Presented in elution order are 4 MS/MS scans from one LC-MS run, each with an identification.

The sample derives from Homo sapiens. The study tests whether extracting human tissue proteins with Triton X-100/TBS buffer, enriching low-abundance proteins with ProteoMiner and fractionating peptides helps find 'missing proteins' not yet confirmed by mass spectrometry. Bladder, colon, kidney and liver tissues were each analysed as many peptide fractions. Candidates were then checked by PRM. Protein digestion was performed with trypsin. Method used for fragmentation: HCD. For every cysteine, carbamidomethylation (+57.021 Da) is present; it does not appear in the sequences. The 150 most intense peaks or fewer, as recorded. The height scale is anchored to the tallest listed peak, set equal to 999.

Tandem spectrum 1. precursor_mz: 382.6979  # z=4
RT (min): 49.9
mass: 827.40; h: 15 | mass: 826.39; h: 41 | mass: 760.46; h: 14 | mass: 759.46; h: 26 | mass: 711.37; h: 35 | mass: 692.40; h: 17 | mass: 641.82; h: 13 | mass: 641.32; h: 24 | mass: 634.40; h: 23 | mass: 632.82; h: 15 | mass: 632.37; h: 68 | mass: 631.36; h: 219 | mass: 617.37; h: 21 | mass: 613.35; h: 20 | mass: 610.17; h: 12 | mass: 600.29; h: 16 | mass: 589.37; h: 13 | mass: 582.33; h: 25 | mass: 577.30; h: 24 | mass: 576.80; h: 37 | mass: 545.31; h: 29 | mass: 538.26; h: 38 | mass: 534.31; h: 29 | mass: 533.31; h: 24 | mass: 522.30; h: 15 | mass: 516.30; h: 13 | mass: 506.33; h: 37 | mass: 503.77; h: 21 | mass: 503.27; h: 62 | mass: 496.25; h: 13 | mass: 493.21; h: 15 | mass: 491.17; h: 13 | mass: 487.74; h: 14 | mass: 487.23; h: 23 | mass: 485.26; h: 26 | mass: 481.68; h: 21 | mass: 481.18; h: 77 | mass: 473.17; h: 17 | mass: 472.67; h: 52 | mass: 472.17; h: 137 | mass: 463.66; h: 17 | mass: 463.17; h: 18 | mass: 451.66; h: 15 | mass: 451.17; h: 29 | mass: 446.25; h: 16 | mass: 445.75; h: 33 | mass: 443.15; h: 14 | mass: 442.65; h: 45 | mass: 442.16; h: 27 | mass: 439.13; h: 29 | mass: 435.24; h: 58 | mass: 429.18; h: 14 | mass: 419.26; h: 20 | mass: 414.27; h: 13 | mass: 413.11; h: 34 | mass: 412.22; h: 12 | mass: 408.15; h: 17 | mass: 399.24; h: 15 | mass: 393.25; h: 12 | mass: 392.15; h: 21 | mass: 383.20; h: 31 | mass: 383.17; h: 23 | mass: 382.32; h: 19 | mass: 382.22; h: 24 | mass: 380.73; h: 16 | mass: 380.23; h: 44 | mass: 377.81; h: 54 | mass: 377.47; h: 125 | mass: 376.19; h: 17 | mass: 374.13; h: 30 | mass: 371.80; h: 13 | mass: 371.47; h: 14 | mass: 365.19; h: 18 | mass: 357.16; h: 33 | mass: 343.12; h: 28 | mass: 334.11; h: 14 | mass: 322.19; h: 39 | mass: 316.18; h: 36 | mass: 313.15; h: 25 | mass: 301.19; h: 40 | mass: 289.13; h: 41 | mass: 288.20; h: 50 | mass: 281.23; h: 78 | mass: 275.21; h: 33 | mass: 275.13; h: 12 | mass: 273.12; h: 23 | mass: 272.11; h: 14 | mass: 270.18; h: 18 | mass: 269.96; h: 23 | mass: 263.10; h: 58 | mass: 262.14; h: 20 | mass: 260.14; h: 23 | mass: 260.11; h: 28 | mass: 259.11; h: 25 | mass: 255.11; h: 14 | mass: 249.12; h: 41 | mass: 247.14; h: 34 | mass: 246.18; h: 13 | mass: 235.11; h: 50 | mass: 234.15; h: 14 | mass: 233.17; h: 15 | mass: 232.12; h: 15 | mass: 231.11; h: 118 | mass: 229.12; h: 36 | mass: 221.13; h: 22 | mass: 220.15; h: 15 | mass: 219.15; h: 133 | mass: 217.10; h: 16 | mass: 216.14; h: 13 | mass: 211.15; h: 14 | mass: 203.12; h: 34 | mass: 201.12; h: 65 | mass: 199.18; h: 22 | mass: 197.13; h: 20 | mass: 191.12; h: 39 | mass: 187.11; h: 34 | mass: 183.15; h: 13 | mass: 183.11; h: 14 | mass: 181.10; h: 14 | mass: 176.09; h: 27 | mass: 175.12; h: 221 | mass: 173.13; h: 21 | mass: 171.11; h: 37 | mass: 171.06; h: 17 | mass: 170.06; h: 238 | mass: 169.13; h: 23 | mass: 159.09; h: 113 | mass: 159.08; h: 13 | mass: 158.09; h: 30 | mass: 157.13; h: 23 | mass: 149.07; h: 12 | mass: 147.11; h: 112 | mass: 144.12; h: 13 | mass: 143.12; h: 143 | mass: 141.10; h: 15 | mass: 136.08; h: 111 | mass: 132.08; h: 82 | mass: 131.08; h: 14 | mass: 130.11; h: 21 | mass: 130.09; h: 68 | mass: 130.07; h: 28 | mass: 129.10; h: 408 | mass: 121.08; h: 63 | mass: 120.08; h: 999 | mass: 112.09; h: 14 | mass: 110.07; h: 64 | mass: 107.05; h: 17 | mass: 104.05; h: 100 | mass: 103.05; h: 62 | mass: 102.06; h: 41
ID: FVEFDMKPVCKK (high, 99%)
Molecular formula: C70H110N16O18S2; Mass error: -0.0 ppm
Fragment assignments: [(147.11, "y1"), (275.21, "y2"), (435.24, "y3"), (534.31, "y4"), (631.36, "y5"), (316.18, "y5(2+)"), (759.46, "y6"), (380.23, "y6(2+)"), (445.75, "y7(2+)"), (503.27, "y8(2+)"), (576.80, "y9(2+)"), (641.32, "y10(2+)"), (247.14, "b2"), (376.19, "b3"), (129.10, "y1-H2O"), (130.09, "y1-NH3"), (516.30, "y4-H2O"), (538.26, "b9-H2O(2+)"), (219.15, "a2"), (357.16, "internal PVC"), (374.13, "internal EFD-H2O"), (392.15, "internal EFD"), (485.26, "internal KPVC"), (102.06, "Imm-E"), (104.05, "Imm-M"), (120.08, "Imm-F"), (121.08, "Imm-F+i"), (130.11, "y1-H2O+i"), (220.15, "a2+i"), (380.73, "y6(2+)+i"), (446.25, "y7(2+)+i"), (503.77, "y8(2+)+i"), (577.30, "y9(2+)+i"), (632.37, "y5+i"), (641.82, "y10(2+)+i"), (760.46, "y6+i")]

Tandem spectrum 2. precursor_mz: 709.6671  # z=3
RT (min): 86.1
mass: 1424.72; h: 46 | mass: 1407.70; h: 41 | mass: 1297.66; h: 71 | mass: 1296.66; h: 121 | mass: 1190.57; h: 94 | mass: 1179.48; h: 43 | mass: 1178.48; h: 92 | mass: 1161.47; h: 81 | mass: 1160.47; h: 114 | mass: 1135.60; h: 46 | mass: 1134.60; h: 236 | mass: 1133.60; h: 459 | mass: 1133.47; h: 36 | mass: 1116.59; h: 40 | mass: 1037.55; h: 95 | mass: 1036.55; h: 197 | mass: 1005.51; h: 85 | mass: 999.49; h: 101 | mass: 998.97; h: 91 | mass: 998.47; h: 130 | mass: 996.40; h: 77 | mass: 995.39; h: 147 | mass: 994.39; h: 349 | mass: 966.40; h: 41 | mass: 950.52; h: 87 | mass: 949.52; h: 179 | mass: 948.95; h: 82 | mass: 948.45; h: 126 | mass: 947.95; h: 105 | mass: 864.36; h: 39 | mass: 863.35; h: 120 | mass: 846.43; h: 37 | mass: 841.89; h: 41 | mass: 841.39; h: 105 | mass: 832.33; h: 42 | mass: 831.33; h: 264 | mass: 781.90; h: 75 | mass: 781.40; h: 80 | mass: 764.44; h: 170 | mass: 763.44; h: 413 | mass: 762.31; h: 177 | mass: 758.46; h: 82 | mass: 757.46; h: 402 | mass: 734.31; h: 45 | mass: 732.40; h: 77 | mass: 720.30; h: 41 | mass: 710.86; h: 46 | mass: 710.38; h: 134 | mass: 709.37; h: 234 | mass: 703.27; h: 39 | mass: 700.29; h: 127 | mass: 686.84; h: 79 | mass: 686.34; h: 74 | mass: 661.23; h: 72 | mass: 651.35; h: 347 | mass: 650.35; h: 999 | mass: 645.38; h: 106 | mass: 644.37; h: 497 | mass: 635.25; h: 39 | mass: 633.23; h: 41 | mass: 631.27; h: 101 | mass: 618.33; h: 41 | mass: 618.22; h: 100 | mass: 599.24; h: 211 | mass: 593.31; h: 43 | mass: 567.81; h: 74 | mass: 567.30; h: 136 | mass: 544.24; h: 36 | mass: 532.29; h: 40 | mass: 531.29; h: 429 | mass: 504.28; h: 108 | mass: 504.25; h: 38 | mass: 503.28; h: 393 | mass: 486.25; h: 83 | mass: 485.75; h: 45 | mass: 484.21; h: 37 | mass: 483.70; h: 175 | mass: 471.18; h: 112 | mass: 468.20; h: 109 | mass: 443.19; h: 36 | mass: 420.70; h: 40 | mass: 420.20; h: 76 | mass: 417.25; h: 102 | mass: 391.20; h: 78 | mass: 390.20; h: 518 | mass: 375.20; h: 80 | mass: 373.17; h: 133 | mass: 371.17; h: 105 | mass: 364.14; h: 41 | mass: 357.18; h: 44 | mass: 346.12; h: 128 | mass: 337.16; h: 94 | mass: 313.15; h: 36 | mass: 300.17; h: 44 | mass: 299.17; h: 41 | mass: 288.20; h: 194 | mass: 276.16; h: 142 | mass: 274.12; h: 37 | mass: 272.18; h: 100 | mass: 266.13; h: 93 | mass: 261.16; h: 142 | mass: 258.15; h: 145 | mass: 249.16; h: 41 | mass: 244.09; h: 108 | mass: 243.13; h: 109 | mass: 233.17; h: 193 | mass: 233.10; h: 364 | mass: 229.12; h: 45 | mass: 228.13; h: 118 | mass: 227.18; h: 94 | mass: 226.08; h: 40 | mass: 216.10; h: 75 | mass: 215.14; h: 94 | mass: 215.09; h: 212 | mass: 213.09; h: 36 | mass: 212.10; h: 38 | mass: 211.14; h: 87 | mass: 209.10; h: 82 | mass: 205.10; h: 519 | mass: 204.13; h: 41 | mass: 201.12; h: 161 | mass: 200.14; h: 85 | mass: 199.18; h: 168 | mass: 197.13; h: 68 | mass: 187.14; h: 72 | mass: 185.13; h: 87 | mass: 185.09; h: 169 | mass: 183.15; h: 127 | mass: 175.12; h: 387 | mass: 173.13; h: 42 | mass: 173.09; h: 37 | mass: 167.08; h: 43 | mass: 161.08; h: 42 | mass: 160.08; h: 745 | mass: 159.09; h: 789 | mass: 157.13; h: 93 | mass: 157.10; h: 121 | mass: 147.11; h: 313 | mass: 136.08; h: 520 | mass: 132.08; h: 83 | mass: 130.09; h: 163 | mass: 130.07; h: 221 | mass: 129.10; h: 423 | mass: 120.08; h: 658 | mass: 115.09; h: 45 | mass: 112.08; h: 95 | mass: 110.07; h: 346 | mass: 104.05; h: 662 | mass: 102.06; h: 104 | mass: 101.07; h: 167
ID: MTMMAHQYPSWIFINEK (high, 99%)
Molecular formula: C97H143N23O25S3; Mass error: +0.3 ppm
Fragment assignments: [(147.11, "y1"), (276.16, "y2"), (390.20, "y3"), (503.28, "y4"), (650.35, "y5"), (763.44, "y6"), (949.52, "y7"), (1036.55, "y8"), (1133.60, "y9"), (567.30, "y9(2+)"), (1296.66, "y10"), (1424.72, "y11"), (781.40, "y12(2+)"), (947.95, "y15(2+)"), (998.47, "y16(2+)"), (233.10, "b2"), (364.14, "b3"), (703.27, "b6"), (831.33, "b7"), (994.39, "b8"), (1178.48, "b10"), (129.10, "y1-H2O"), (130.09, "y1-NH3"), (258.15, "y2-H2O"), (373.17, "y3-NH3"), (486.25, "y4-NH3"), (1407.70, "y11-NH3"), (215.09, "b2-H2O"), (346.12, "b3-H2O"), (1160.47, "b10-H2O"), (205.10, "a2"), (966.40, "a8"), (157.10, "internal PS-CO"), (167.08, "internal PS-H2O"), (185.09, "internal PS"), (200.14, "internal IN-CO"), (209.10, "internal AH"), (216.10, "internal NE-CO"), (226.08, "internal NE-H2O"), (228.13, "internal IN"), (233.17, "internal IF-CO"), (244.09, "internal NE"), (261.16, "internal IF"), (266.13, "internal HQ"), (272.18, "internal WI-CO"), (274.12, "internal SW"), (300.17, "internal WI"), (337.16, "internal AHQ"), (357.18, "internal INE"), (371.17, "internal PSW"), (375.20, "internal FIN"), (468.20, "internal MAHQ"), (471.18, "internal MMAH"), (504.25, "internal FINE"), (101.07, "Imm-Q"), (102.06, "Imm-E"), (104.05, "Imm-M"), (110.07, "Imm-H"), (120.08, "Imm-F"), (136.08, "Imm-Y"), (159.09, "Imm-W"), (391.20, "y3+i"), (504.28, "y4+i"), (567.81, "y9(2+)+i"), (651.35, "y5+i"), (764.44, "y6+i"), (781.90, "y12(2+)+i"), (948.45, "y15(2+)+i"), (948.95, "y15(2+)+2i"), (995.39, "b8+i"), (996.40, "b8+2i"), (998.97, "y16(2+)+i"), (1037.55, "y8+i"), (1134.60, "y9+i"), (1135.60, "y9+2i"), (1161.47, "b10-H2O+i"), (1179.48, "b10+i"), (1297.66, "y10+i")]

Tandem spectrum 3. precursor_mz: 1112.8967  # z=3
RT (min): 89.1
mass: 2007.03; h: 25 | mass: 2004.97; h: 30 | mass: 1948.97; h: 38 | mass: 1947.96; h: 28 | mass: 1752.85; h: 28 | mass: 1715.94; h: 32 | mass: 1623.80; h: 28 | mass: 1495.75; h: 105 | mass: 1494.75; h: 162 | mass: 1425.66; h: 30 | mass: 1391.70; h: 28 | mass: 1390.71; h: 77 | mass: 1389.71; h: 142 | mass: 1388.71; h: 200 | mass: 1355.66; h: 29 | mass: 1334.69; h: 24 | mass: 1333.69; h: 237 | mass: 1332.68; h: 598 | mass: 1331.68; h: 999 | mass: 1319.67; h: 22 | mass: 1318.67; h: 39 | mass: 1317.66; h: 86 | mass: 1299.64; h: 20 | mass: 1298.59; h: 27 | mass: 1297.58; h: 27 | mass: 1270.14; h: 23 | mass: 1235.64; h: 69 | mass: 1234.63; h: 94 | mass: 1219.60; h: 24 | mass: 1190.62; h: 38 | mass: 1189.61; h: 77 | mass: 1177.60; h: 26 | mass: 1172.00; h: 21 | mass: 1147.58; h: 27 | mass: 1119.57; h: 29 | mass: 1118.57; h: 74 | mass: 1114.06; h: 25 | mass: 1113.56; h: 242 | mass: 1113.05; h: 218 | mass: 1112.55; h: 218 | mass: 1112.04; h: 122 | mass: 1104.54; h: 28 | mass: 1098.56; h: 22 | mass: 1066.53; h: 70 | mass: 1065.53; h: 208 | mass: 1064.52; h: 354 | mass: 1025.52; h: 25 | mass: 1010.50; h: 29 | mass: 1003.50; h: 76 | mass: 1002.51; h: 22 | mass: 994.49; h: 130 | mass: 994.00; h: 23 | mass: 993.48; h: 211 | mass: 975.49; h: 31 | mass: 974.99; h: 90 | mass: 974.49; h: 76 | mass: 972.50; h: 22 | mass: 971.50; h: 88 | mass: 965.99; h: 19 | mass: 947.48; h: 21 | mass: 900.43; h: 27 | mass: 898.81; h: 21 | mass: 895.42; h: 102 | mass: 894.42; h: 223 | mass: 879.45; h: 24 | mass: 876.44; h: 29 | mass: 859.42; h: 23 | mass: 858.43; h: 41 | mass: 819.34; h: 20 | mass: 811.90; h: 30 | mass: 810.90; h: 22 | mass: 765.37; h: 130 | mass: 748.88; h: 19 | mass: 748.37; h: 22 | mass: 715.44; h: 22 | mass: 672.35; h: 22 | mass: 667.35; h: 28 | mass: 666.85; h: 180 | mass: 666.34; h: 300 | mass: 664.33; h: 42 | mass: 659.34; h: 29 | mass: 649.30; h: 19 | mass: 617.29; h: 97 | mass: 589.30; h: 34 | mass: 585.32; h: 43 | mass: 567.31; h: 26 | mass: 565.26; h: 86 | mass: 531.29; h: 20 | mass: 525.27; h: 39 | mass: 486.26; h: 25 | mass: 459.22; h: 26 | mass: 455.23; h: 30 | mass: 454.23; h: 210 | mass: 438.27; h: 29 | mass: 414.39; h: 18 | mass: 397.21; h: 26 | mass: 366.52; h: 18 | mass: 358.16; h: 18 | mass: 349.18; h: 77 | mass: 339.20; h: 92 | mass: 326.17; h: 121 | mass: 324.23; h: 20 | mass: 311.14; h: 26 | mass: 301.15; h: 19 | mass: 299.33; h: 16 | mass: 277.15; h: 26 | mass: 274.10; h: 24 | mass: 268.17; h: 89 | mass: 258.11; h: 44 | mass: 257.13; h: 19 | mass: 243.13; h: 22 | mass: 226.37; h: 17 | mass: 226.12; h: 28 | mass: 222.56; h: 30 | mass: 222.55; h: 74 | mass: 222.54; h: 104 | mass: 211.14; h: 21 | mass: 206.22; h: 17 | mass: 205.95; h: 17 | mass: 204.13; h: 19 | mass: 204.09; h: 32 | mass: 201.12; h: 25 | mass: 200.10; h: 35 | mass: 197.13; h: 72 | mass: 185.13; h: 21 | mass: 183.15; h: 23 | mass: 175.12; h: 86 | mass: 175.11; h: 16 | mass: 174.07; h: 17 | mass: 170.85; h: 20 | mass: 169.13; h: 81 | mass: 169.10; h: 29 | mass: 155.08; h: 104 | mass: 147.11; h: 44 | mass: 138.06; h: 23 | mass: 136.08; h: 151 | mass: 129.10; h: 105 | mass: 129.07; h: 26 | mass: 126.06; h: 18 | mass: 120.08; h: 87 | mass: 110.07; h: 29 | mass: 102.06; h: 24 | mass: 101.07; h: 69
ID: LEDKVSGELFAQAPVEQYPGIAVETVTDSSR with an M+1 precursor (fairly high, 90%)
Molecular formula: C146H231N37O52
Fragment assignments: [(175.12, "y1"), (349.18, "y3"), (565.26, "y5"), (664.33, "y6"), (765.37, "y7"), (894.42, "y8"), (993.48, "y9"), (1064.52, "y10"), (1177.60, "y11"), (589.30, "y11(2+)"), (1234.63, "y12"), (1331.68, "y13"), (666.34, "y13(2+)"), (1494.75, "y14"), (811.90, "y15(2+)"), (1947.96, "y18"), (974.49, "y18(2+)"), (243.13, "b2"), (358.16, "b3"), (486.26, "b4"), (585.32, "b5"), (672.35, "b6"), (858.43, "b8"), (971.50, "b9"), (1118.57, "b10"), (1189.61, "b11"), (1317.66, "b12"), (659.34, "b12(2+)"), (1388.71, "b13"), (567.31, "b5-H2O"), (994.00, "b18-H2O(2+)"), (1112.55, "parent(3+)"), (155.08, "internal PG"), (169.10, "internal AP"), (169.13, "internal PV-CO"), (185.13, "internal IA"), (197.13, "internal PV"), (200.10, "internal AQ"), (201.12, "internal TV"), (258.11, "internal EQ"), (268.17, "internal APV"), (274.10, "internal SGE"), (326.17, "internal PVE"), (339.20, "internal PGIA"), (397.21, "internal APVE"), (438.27, "internal PGIAV"), (454.23, "internal PVEQ"), (617.29, "internal PVEQY"), (101.07, "Imm-Q"), (102.06, "Imm-E"), (120.08, "Imm-F"), (136.08, "Imm-Y"), (455.23, "internal PVEQ+i"), (666.85, "y13(2+)+i"), (667.35, "y13(2+)+2i"), (859.42, "b8+i"), (895.42, "y8+i"), (972.50, "b9+i"), (974.99, "y18(2+)+i"), (975.49, "y18(2+)+2i"), (994.49, "y9+i"), (1065.53, "y10+i"), (1066.53, "y10+2i"), (1119.57, "b10+i"), (1190.62, "b11+i"), (1235.64, "y12+i"), (1318.67, "b12+i"), (1319.67, "b12+2i"), (1332.68, "y13+i"), (1333.69, "y13+2i"), (1334.69, "y13+3i"), (1389.71, "b13+i"), (1390.71, "b13+2i"), (1495.75, "y14+i"), (1948.97, "y18+i")]

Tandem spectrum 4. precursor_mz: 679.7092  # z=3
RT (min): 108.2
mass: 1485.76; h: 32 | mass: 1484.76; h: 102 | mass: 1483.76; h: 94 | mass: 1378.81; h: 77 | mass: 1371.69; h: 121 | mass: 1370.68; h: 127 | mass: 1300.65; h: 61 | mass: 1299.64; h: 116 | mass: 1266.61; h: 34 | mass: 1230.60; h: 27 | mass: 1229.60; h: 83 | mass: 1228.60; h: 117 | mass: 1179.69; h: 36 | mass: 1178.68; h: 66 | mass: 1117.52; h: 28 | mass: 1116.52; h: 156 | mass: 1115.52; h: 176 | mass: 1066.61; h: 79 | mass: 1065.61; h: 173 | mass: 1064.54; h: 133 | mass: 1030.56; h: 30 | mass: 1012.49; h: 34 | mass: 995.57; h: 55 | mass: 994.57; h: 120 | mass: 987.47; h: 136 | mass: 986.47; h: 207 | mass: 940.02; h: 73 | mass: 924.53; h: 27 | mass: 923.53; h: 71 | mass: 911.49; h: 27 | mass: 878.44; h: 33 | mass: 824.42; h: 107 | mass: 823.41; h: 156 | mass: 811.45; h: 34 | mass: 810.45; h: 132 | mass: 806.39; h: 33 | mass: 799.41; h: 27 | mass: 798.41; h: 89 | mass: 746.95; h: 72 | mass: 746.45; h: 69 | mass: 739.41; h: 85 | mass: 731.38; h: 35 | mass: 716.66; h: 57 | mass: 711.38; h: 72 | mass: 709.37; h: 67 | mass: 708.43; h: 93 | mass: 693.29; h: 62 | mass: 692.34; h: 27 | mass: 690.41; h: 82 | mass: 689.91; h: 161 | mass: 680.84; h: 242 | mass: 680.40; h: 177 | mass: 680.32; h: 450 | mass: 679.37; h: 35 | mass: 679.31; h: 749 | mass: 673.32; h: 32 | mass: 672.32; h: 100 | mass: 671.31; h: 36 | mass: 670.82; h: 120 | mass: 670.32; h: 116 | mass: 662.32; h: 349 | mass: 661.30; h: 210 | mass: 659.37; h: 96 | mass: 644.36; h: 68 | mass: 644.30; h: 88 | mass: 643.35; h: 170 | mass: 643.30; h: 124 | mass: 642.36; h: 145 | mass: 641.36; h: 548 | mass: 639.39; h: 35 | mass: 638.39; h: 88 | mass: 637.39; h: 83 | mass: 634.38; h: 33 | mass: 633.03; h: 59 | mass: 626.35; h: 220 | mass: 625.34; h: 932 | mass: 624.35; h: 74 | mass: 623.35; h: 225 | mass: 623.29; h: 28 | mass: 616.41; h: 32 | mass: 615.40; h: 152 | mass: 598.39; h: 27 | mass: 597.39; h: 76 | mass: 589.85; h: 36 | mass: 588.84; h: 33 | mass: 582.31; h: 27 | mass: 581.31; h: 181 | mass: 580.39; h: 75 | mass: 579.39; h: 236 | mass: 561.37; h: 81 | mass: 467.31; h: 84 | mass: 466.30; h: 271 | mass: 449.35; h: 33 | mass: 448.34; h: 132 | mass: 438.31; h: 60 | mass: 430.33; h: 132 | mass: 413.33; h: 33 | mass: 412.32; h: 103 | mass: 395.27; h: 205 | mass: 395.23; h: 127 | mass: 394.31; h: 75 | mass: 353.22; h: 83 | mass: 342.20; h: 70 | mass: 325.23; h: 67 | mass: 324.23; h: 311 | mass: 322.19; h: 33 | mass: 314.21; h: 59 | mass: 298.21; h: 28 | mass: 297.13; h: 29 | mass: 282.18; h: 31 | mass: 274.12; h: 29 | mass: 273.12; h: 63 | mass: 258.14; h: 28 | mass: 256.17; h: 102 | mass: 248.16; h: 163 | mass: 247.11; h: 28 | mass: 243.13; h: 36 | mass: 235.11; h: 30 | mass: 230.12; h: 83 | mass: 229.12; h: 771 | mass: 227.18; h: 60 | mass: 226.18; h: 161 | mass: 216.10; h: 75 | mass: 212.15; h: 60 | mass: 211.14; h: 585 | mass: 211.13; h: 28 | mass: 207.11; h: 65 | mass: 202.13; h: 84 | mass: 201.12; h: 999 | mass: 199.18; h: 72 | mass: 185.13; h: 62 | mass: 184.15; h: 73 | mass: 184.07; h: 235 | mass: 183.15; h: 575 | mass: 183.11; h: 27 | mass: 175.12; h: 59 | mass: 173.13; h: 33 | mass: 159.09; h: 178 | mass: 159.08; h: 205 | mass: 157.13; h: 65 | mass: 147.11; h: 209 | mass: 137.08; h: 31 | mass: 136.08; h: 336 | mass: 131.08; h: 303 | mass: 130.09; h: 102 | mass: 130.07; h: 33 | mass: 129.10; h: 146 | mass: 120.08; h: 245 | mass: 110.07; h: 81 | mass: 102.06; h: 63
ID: SAGGSWLSLLAALAHLAAAEK (high, 99%)
Molecular formula: C92H149N25O27; Mass error: +0.1 ppm
Fragment assignments: [(147.11, "y1"), (739.41, "y7"), (810.45, "y8"), (923.53, "y9"), (994.57, "y10"), (1065.61, "y11"), (1178.68, "y12"), (589.85, "y12(2+)"), (1378.81, "y14"), (689.91, "y14(2+)"), (746.45, "y15(2+)"), (940.02, "y19(2+)"), (159.08, "b2"), (216.10, "b3"), (273.12, "b4"), (129.10, "y1-H2O"), (130.09, "y1-NH3"), (258.14, "y2-H2O"), (637.39, "y13-H2O(2+)"), (131.08, "a2"), (102.06, "Imm-E"), (110.07, "Imm-H"), (159.09, "Imm-W"), (690.41, "y14(2+)+i"), (746.95, "y15(2+)+i"), (811.45, "y8+i"), (924.53, "y9+i"), (995.57, "y10+i"), (1066.61, "y11+i"), (1179.69, "y12+i")]